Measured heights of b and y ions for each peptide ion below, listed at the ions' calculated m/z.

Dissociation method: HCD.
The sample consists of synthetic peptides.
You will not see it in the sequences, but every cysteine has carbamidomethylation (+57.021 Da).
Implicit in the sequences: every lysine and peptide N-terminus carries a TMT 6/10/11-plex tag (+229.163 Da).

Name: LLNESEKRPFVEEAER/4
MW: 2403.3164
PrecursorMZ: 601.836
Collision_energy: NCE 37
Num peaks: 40
175.119 999 y1
304.162 30 y2
343.254 270 b1
375.199 330 y3
456.338 200 b2
476.957 360 b8^3
488.740 90 y8^2
497.282 669 y10^3
504.241 240 y4
540.297 20 y11^3
558.331 90 b10^3
566.791 40 y9^2
569.307 599 y12^3
570.381 250 b3
591.354 140 b11^3
612.321 40 y13^3
633.284 330 y5
634.368 260 b12^3
636.882 190 b7^2
650.336 90 y14^3
677.382 709 b13^3
688.030 210 y15^3
699.424 330 b4
701.061 310 b14^3
714.932 50 b8^2
732.352 250 y6
744.076 829 b15^3
786.456 90 b5
809.941 20 y11^2
836.993 20 b10^2
853.457 40 y12^2
879.421 110 y7
886.527 10 b11^2
915.498 180 b6
917.978 20 y13^2
951.048 20 b12^2
975.000 40 y14^2
976.473 490 y8
1015.570 60 b13^2
1031.542 40 y15^2

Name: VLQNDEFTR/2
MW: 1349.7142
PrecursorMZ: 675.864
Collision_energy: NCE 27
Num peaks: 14
175.119 300 y1
329.239 490 b1
423.235 270 y3
442.323 200 b2
552.278 999 y4
570.381 80 b3
684.424 50 b4
781.348 90 y6
799.451 809 b5
909.406 110 y7
928.494 380 b6
1022.490 380 y8
1075.562 110 b7
1176.610 90 b8

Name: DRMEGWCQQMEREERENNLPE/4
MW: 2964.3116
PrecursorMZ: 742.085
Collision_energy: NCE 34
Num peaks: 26
148.060 62 y1
245.113 999 y2
251.153 125 b2^2
345.197 187 b1
381.194 187 b4^2
502.745 62 b6^2
582.760 94 b7^2
612.943 31 b12^3
643.310 94 y10^2
646.789 125 b8^2
698.971 31 b14^3
710.819 94 b9^2
751.005 31 b15^3
776.339 31 b10^2
832.034 31 b17^3
837.381 31 y13^2
840.860 31 b11^2
870.048 125 b18^3
871.427 31 y7
874.381 62 y20^3
901.410 31 y14^2
907.742 31 b19^3
981.426 94 y15^2
983.432 31 b13^2
1074.465 31 y16^2
1102.976 94 y17^2